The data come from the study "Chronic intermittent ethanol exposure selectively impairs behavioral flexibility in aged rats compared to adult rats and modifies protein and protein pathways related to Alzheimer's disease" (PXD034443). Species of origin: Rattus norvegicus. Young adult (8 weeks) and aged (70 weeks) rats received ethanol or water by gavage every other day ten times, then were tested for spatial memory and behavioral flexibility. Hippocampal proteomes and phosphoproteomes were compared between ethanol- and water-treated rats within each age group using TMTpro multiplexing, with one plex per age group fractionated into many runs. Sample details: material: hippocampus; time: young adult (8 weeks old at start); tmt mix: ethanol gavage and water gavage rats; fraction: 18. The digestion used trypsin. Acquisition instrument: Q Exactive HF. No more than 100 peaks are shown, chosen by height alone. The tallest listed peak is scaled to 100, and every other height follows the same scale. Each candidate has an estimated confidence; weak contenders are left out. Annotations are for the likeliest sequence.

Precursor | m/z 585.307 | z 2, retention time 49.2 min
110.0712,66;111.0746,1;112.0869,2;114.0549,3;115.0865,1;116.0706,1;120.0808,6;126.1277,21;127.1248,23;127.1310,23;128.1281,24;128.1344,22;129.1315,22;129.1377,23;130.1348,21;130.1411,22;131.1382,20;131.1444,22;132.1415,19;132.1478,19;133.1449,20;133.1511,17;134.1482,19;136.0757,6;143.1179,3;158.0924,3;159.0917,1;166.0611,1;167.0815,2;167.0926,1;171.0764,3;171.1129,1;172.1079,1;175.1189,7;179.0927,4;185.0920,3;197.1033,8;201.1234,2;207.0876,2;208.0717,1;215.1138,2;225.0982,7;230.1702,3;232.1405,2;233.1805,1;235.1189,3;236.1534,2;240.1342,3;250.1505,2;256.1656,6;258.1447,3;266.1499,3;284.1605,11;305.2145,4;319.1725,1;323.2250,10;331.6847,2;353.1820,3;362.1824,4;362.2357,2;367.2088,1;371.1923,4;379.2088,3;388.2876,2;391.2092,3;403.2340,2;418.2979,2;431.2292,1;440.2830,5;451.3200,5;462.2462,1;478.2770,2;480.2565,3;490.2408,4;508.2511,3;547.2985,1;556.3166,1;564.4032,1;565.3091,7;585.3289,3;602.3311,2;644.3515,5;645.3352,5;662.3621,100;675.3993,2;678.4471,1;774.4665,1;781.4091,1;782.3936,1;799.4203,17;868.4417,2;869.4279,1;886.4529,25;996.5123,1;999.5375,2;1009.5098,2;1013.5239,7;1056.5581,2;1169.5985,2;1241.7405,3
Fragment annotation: 175.1189 [y1 +R], 232.1405 [y2 +G], 379.2088 [y3 +F], 478.2770 [y4 +V], 565.3091 [y5 +S], 662.3621 [y6 +P], 331.6847 [y6++], 799.4203 [y7 +H], 886.4529 [y8 +S], 999.5375 [y9 +L], 1056.5581 [y10 +G], 114.0549 [b1 +(ac)-A], 171.0764 [b2 +G], 284.1605 [b3 +L], 371.1923 [b4 +S], 508.2511 [b5 +H], 158.0924 [y1-NH3], 215.1138 [y2-NH3], 362.1824 [y3-NH3], 547.2985 [y5-H2O], 644.3515 [y6-H2O], 645.3352 [y6-NH3], 781.4091 [y7-H2O], 782.3936 [y7-NH3], 391.2092 [y7-H2O++], 868.4417 [y8-H2O], 869.4279 [y8-NH3], 266.1499 [b3-H2O], 353.1820 [b4-H2O], 490.2408 [b5-H2O], 256.1656 [a3], 480.2565 [a5], 1169.5985 [precursor], 143.1179 [GL-CO internal], 167.0815 [PS-H2O internal], 171.1129 [GL internal], 185.0920 [PS internal], 197.1033 [SH-CO internal], 201.1234 [LS internal], 207.0876 [SH-H2O internal], 225.0982 [SH internal], 235.1189 [HP internal], 240.1342 [GLS-H2O internal], 258.1447 [GLS internal], 431.2292 [PSVF internal], 110.0712 [imm H], 112.0869 [imm R-NH3], 120.0808 [imm F], 126.1277 [reporter ion], 127.1248 [reporter ion], 127.1310 [reporter ion], 128.1281 [reporter ion], 128.1344 [reporter ion], 129.1315 [reporter ion], 129.1377 [reporter ion], 130.1348 [reporter ion], 130.1411 [reporter ion], 131.1382 [reporter ion], 131.1444 [reporter ion], 132.1415 [reporter ion], 132.1478 [reporter ion], 133.1449 [reporter ion], 133.1511 [reporter ion], 134.1482 [reporter ion], 111.0746 [imm H M+1]
Best hit: (ac)-AGLSHPSVFGR (prob. 0.99)
PTMs: acetylation on the N-terminus | Chemical formula: C52H80N16O15 | Theoretical neutral mass: 1168.5989 Da | Bonds covered: 10 of 10 | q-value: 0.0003 | Source protein: N(G),N(G)-dimethylarginine dimethylaminohydrolase 1 (Ddah1, O08557) | Position in protein: 2-12